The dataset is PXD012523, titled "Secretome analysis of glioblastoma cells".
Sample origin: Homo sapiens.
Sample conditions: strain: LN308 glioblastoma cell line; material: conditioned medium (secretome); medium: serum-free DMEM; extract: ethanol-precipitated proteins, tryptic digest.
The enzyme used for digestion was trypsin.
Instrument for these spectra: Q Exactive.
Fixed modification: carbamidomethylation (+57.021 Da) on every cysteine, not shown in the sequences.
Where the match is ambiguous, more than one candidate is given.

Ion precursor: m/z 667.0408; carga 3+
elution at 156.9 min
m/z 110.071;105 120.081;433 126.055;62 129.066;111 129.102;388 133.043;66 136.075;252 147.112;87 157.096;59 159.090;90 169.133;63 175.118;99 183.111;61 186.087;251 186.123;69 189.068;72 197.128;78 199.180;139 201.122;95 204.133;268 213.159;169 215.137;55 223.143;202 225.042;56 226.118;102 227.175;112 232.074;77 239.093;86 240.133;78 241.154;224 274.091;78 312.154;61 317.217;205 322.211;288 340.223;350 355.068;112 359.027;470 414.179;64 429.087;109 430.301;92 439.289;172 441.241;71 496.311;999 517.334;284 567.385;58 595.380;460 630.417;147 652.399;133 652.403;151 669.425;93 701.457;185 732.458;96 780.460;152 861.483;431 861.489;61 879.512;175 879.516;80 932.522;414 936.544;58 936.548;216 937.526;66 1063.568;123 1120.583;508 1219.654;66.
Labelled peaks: y(1) +K (147.11) | y(2) +G (204.13) | y(3) +L (317.22) | y(4) +I (430.30) | y(5) +S (517.33) | y(6) +I (630.42) | y(7) +A (701.46) | y(8) +C (861.49) | y(9) +A (932.52) | y(10) +M (1063.57) | y(11) +G (1120.58) | y(12) +V (1219.65) | b(2) +[Delta:H(2)C(2)]-IT (241.15) | b(3) +V (340.22) | b(4) +V (439.29) | b(5) +G (496.31) | b(6) +V (595.38) | b(7) +G (652.40) | b(8) +Q (780.46) | b(10) +VG (936.55) | y(1)-H2O (129.10) | y(2)-H2O (186.12) | b(2)-H2O (223.14) | b(3)-H2O (322.21) | a(2) (213.16) | a(6) (567.39) | int. VG (157.10) | int. TV-H2O (183.11) | int. GQ (186.09) | int. GM (189.07) | int. IL-CO (199.18) | int. TV (201.12) | int. IL (227.18) | int. AC (232.07) | Imm-C(cam) (133.04)
Plausible peptides:
* [Delta:H(2)C(2)]-ITVVGVGQVGMACAISILGK (prob. 0.90)
Modified residues: an acetaldehyde adduct on the N-terminus; Theoretical neutral mass: 1998.1006 Da; Precursor error: -0.0 ppm; Share of listed intensity explained: 66%; Cleavages seen: 18 of 19; Source protein: L-lactate dehydrogenase B chain (LDHB, P07195); Protein's organism: Homo sapiens; Residues the ladder does not order: I1-T2